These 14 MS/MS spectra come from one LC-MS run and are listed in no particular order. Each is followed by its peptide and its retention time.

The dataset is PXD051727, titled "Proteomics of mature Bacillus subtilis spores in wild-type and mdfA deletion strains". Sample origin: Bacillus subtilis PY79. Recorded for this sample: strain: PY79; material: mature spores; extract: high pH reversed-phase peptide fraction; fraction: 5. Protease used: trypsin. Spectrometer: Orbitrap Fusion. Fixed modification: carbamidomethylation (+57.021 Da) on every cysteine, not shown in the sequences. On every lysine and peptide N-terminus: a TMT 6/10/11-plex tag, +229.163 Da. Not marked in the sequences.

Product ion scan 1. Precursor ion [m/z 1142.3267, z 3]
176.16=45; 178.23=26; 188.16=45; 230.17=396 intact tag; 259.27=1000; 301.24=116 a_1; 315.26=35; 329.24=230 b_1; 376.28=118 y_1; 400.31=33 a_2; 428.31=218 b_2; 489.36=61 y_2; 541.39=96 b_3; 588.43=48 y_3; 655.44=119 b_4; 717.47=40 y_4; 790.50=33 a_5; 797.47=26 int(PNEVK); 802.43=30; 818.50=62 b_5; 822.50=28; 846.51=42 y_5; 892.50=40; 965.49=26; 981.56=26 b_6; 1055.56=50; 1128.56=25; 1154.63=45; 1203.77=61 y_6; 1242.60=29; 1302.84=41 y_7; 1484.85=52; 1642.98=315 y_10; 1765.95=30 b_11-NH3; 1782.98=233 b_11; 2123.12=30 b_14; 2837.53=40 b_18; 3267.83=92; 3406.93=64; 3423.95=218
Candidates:
  VVINYYSNKQDPNEVKEEVIK 0.99
Retention time: 67.3 min

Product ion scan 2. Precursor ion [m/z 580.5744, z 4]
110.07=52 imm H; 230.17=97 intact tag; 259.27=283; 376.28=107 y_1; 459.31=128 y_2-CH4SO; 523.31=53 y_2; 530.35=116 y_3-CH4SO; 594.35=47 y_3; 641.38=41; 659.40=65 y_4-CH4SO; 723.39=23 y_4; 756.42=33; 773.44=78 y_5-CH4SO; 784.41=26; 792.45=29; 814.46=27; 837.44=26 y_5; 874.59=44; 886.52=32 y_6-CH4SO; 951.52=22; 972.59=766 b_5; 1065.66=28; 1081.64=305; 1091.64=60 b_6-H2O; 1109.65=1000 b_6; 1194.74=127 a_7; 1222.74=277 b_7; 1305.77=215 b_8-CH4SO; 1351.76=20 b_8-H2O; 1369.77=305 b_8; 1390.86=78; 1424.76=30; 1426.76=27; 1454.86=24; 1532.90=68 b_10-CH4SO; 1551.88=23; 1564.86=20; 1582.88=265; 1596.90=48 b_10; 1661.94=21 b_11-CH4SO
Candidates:
  VNKGDHLM[+15.9949]INEAM[+15.9949]K 0.99
Retention time: 39.5 min

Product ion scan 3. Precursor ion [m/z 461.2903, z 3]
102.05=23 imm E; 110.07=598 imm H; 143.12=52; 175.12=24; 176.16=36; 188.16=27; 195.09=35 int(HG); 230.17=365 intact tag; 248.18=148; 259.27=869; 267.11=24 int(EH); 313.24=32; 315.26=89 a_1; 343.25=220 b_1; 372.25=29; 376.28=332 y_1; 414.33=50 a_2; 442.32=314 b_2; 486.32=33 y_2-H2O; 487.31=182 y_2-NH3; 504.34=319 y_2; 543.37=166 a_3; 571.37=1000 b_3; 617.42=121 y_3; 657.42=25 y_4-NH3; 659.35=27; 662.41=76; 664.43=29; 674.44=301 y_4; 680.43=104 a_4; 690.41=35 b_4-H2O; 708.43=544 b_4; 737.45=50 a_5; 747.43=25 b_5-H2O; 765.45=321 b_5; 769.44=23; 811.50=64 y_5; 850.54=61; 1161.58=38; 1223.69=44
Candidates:
  LVEHGLQK 0.99
Retention time: 38.9 min

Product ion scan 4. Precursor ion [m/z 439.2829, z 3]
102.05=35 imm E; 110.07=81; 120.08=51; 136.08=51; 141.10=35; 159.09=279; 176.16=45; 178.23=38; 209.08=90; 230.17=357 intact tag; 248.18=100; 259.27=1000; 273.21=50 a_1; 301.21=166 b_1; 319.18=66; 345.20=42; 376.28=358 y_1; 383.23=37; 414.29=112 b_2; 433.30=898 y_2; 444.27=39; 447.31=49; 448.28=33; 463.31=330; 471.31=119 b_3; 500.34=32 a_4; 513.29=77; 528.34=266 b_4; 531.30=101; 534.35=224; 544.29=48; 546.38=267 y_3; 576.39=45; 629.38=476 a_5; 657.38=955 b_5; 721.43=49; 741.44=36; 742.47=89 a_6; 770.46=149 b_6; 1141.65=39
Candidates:
  ALGGEIIGK 0.99
Retention time: 56.1 min

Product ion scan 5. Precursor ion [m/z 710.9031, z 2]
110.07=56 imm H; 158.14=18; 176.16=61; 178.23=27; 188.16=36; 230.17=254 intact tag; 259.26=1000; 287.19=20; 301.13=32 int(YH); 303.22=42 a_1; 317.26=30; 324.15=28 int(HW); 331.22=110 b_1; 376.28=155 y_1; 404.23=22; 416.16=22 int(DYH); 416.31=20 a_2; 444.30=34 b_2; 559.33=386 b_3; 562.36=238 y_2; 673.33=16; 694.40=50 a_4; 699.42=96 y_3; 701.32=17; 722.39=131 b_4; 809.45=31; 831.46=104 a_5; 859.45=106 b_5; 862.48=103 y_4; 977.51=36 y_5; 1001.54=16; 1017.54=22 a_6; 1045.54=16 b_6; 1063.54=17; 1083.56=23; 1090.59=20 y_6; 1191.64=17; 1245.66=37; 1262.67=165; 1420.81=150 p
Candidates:
  TIDYHWK 0.99
Retention time: 48.2 min

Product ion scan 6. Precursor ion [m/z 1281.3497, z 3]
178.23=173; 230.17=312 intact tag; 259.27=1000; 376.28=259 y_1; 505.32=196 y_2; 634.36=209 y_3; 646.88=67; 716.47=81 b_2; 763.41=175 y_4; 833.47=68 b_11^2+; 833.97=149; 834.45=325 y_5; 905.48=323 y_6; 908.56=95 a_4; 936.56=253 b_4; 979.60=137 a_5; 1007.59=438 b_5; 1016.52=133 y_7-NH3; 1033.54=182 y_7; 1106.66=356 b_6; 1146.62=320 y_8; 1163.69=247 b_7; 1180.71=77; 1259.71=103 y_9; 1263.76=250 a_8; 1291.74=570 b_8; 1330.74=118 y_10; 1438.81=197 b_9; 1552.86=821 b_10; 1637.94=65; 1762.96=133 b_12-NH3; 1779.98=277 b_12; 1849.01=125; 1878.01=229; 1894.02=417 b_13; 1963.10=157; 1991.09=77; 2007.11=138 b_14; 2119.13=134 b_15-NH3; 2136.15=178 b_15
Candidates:
  EKGYAVGQFNLNNLEFTQAILQAAEEEK 0.90
Retention time: 108.9 min

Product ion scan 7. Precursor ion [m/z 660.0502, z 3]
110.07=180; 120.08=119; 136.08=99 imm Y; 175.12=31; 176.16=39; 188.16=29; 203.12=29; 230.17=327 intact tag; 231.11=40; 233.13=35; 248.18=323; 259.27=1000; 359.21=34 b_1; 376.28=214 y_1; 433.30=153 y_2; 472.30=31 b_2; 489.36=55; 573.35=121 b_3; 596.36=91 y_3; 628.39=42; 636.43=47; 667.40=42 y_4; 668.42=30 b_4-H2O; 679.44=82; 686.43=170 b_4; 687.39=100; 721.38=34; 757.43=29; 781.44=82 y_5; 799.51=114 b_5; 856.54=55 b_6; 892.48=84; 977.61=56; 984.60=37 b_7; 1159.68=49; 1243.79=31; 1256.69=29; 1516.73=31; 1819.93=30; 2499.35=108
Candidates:
  EITLLGQNVNAYGK 0.99
Retention time: 72.1 min

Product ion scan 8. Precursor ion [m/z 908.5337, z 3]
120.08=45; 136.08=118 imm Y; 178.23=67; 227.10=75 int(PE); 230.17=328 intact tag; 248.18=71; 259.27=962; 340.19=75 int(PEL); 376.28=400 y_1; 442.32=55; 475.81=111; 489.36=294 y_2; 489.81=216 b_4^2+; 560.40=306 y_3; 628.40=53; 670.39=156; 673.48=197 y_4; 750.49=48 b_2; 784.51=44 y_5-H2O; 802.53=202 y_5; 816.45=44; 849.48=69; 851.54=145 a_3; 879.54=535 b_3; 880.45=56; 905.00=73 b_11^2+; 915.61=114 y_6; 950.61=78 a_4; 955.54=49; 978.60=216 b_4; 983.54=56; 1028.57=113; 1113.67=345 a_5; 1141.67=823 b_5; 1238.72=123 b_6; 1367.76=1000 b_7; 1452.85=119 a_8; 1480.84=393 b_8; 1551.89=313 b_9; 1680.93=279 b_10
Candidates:
  YKEVYPELAEQLELAIK 0.99
Retention time: 96.9 min

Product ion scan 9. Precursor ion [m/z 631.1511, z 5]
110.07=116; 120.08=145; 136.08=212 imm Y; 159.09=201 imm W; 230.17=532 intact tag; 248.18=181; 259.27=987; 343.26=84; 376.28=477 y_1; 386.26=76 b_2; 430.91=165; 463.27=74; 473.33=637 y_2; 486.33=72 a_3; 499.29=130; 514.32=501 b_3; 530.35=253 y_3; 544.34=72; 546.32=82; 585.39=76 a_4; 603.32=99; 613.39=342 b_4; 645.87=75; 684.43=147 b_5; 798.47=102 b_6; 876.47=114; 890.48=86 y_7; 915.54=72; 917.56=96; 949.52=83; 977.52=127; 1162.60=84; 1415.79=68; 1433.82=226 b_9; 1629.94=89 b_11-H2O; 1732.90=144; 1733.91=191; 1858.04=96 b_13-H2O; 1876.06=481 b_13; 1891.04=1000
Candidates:
  VGQVANYDKLTLDVWTDGSTGPK 0.99
Retention time: 82.6 min

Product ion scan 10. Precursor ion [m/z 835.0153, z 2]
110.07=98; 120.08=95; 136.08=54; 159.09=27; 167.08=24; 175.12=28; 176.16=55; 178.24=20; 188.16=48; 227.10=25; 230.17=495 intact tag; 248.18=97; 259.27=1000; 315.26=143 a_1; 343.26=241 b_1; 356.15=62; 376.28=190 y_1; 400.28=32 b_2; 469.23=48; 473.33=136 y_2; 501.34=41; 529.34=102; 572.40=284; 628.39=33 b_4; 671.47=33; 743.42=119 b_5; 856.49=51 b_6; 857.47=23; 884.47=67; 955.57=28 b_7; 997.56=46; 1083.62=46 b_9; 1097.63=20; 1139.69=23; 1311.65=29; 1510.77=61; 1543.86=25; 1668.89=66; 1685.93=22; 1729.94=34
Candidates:
  LGLDDIVAGLPK 0.99
Retention time: 91.5 min

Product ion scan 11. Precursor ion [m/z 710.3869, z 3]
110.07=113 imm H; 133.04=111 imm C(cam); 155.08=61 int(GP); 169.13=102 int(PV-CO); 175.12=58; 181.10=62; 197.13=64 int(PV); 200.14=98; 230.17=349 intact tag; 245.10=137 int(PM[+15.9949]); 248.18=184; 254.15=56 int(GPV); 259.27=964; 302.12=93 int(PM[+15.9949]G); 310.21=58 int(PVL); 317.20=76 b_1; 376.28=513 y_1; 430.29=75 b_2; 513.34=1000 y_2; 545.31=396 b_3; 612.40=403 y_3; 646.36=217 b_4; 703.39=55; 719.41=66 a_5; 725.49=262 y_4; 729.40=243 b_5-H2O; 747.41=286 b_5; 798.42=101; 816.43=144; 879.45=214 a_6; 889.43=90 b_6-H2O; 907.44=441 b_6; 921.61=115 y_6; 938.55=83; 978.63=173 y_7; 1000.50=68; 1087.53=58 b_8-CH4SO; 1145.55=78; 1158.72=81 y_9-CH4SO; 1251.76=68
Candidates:
  SLDTTCPM[+15.9949]GPVLVHK 0.99
Retention time: 50.8 min

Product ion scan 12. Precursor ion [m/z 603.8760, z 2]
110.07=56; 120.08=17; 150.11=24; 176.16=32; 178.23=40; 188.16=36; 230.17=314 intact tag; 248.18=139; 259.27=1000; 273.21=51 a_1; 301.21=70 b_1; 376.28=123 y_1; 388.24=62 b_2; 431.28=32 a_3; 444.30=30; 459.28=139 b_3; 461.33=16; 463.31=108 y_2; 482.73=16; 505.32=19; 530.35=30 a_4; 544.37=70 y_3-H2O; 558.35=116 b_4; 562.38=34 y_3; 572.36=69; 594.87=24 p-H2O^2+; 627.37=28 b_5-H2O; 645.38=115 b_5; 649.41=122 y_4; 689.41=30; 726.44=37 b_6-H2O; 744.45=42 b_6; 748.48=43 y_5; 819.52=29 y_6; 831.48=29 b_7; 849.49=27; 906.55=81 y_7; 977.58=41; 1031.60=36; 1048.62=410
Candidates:
  ASAVSVSK 0.99
Retention time: 33.1 min

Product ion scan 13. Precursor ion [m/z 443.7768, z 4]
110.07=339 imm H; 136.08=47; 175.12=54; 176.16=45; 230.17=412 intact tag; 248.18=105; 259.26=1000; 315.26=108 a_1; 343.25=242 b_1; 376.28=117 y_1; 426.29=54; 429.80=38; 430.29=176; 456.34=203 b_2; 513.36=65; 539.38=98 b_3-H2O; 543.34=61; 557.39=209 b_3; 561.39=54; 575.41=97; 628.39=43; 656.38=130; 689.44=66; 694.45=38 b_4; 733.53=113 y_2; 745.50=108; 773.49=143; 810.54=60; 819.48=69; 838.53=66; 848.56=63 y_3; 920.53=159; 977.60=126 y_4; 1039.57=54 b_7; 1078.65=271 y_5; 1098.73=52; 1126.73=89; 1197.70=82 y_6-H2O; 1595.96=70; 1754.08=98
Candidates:
  ILTHTEDKK 0.99
Retention time: 36.4 min

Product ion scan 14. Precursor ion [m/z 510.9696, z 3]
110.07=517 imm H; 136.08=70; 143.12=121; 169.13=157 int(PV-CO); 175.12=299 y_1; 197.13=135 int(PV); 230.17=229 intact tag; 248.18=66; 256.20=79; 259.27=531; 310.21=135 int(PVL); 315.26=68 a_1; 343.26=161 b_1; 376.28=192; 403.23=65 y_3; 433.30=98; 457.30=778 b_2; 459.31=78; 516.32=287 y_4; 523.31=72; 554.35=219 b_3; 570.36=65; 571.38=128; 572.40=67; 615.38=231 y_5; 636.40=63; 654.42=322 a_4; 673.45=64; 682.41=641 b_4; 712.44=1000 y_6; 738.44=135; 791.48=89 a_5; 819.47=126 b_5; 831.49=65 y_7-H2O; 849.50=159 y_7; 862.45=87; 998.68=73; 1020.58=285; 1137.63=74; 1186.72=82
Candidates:
  INPQHPVLIDR 0.99
Retention time: 44.9 min